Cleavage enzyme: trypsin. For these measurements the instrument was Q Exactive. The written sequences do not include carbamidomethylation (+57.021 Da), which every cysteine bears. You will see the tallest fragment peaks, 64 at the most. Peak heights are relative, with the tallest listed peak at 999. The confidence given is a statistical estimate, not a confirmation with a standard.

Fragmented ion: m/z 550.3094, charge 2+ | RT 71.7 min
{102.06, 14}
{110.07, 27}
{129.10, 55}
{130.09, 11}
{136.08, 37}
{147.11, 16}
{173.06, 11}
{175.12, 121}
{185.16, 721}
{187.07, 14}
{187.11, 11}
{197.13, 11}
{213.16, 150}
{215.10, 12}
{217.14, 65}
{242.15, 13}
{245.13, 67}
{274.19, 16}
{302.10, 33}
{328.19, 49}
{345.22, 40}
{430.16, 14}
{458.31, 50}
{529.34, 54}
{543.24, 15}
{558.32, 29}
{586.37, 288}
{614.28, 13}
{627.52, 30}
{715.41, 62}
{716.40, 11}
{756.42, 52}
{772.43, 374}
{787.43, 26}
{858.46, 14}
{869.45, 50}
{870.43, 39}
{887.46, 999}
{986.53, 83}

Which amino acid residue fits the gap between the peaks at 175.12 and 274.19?
A residue mass of 99.07, that of valine (V), matches the observed gap of 99.07.

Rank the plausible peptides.
LVDGEGALAVR (prob. 99%)

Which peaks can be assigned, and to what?
m/z 887.46: y9
m/z 185.16: a2
m/z 772.43: y8
m/z 586.37: y6
m/z 213.16: b2
m/z 175.12: y1
m/z 986.53: y10
m/z 715.41: y7
m/z 529.34: y5
m/z 458.31: y4
m/z 869.45: y9-H2O
m/z 328.19: b3
m/z 345.22: y3
m/z 870.43: y9-NH3
m/z 302.10: internal DGE
m/z 274.19: y2
m/z 187.07: internal GE
m/z 102.06: Imm-E
m/z 242.15: internal GAL
m/z 215.10: internal VD
m/z 173.06: internal DG
m/z 187.11: internal VD-CO

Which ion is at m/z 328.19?
m/z: 328.19 | Ion: b3 | Description: the first 3 residues (LVD), charge 1+

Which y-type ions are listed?
y1, y2, y3, y4, y5, y6, y7, y8, y9 and y10.

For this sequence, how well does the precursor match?
+0.8 ppm, based on a calculated m/z of 550.3089.